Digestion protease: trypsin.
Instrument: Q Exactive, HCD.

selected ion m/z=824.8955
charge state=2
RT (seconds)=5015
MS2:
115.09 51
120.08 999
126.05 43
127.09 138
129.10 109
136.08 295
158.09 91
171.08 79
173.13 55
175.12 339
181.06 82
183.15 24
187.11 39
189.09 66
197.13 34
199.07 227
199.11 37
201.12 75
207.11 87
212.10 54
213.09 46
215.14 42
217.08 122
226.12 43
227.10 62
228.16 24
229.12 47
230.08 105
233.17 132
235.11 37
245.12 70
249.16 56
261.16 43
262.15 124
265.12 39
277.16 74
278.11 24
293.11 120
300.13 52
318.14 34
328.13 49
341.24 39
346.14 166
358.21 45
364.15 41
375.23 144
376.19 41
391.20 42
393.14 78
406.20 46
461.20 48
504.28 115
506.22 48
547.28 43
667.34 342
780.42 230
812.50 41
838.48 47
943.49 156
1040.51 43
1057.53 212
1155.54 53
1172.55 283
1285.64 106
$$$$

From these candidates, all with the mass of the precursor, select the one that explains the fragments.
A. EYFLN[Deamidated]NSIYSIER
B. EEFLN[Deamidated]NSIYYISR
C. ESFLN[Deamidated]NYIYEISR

Selected: C, ESFLN[Deamidated]NYIYEISR. Match counts for b and y ions: 5 for A, 3 for B and 12 for C.

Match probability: 99%
Fragment ions: Imm-F = 120.08, Imm-Y = 136.08, y1-NH3 = 158.09, int IS-CO = 173.13, y1 = 175.12, a2 = 189.09, b2-H2O = 199.07, int IS = 201.12, int SF-CO = 207.11, b2 = 217.08, int LN[Deamidated] = 229.12, int N[Deamidated]N = 230.08, int FL-CO = 233.17, int SF = 235.11, y2-NH3 = 245.12, int YI-CO = 249.16, int FL = 261.16, y2 = 262.15, int YE-CO = 265.12, int YI = 277.16, int NY = 278.11, int YE = 293.11, b3-H2O = 346.14, y3-NH3 = 358.21, b3 = 364.15, y3 = 375.23, int FLN[Deamidated] = 376.19, int NYI = 391.20, int N[Deamidated]NY = 393.14, int IYE = 406.20, y4 = 504.28, int LN[Deamidated]NY = 506.22, y5 = 667.34, y6 = 780.42, y7 = 943.49, y8-NH3 = 1040.51, y8 = 1057.53, y9-NH3 = 1155.54, y9 = 1172.55, y10 = 1285.64